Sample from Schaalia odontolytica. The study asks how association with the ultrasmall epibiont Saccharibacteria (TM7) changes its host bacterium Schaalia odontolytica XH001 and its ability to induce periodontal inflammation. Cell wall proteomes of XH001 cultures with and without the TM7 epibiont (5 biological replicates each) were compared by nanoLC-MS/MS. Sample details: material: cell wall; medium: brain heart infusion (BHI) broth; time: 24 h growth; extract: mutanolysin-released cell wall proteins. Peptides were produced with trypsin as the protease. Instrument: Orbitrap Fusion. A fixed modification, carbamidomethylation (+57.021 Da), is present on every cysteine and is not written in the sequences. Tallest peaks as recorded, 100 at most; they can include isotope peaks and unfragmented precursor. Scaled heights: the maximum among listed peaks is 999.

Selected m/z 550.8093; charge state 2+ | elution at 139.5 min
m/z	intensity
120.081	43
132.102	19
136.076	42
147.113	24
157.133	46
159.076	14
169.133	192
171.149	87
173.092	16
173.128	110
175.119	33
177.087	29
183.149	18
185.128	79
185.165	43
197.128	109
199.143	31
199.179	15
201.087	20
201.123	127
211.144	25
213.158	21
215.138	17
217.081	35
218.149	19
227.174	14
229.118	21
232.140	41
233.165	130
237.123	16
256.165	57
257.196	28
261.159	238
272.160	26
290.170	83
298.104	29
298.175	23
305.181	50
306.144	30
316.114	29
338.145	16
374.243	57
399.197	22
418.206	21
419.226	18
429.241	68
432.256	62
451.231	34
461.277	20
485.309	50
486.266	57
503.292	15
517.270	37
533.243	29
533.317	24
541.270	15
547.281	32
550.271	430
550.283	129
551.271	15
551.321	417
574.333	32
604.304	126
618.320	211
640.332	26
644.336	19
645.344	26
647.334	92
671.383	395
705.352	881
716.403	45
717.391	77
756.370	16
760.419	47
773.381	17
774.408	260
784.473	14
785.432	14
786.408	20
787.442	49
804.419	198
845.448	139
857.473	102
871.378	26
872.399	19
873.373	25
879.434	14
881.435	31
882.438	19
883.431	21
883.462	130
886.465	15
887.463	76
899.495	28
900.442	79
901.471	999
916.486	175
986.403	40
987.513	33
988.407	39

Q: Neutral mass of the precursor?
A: Neutral mass: 1099.604 Da; formula: (m/z − 1.00728) × 2.

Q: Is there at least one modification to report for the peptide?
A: Modifications to report: none.

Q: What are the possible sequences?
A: LAAAGVTVADGR (0.99)

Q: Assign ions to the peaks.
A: y8 = 774.408 | y6 = 618.320 | y10 = 916.486 | y9 = 845.448 | b2 = 185.128 | y7 = 717.391 | b3 = 256.165 | a2 = 157.133 | y2 = 232.140 | y5 = 517.270 | y11 = 987.513 | y1 = 175.119 | y4 = 418.206

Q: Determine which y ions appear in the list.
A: y1, y2, y4, y5, y6, y7, y8, y9, y10 and y11.

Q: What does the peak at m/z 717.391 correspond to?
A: The identity of the m/z 717.391 peak is y7: the last 7 residues (VTVADGR), charge 1+.

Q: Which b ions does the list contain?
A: b2 and b3.